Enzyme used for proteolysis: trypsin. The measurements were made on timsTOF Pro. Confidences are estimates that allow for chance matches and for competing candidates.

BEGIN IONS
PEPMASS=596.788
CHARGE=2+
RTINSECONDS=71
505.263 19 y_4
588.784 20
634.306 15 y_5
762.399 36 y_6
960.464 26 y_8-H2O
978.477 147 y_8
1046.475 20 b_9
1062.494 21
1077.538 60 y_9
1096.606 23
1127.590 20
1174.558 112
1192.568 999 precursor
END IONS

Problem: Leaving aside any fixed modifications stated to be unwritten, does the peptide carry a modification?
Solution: Negative.

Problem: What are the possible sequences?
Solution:
* DVSEKEDKDK (99%)

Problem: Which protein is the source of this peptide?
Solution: R3H domain-containing protein 2 (R3hdm2, Q80TM6), residues 119 to 128.

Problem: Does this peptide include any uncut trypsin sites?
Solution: Missed cleavages: 2; C-terminal to K5 and K8.

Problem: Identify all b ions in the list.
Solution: b9.